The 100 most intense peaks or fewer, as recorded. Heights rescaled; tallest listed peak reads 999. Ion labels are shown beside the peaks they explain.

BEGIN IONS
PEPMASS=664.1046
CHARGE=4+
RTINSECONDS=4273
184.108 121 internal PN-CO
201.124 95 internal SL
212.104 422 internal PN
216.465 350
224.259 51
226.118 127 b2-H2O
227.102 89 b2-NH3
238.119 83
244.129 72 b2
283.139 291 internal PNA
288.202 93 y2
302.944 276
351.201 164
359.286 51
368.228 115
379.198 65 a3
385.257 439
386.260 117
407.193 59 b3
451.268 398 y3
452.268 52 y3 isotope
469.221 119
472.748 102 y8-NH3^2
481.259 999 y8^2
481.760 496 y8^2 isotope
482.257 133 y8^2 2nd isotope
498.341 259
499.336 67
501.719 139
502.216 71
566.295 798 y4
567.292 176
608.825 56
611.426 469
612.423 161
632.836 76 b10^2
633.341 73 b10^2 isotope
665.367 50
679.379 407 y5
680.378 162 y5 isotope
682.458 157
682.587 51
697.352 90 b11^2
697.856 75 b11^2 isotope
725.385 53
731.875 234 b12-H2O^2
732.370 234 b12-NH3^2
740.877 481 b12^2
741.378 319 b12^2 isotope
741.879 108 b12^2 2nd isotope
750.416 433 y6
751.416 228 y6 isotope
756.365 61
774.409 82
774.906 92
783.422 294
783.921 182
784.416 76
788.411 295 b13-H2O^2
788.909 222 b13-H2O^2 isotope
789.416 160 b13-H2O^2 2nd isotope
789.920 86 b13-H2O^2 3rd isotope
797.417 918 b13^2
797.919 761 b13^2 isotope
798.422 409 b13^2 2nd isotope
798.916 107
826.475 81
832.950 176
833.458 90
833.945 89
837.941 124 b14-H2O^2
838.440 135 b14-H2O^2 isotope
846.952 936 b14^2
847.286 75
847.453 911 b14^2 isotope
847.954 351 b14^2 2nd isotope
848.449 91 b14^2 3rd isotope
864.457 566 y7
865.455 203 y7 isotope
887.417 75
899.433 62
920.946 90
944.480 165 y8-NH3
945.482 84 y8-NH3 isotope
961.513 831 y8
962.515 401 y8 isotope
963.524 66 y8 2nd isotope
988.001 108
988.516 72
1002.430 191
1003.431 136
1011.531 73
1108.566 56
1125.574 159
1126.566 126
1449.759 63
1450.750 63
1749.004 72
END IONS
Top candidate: DKYSKRFPELESLVPNALDYIR
Probability correct: 0.99
Mods: none | Elemental formula: C121H189N31O36 | Monoisotopic mass: 2652.3912 Da | Precursor error: -0.7 ppm | Explained intensity: 71% | Bond coverage: 13 of 21 | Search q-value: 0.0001 | Protein: U4/U6 small nuclear ribonucleoprotein Prp31 (PRPF31, Q8WWY3) | Location: 116-137 | Species: Homo sapiens | Neutral mass: 2652.389 Da | Order not shown by the fragments: D1-K2, S4-L10, I21-R22

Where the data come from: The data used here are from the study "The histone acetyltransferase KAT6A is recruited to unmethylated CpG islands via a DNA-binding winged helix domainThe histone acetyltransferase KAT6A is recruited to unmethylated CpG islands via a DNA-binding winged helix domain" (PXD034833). The origin of the sample is Homo sapiens. Sample details: strain: HEK293; material: cells; extract: FLAG immunoprecipitation. Digested with trypsin. Run on Q Exactive HF, fragmented with HCD.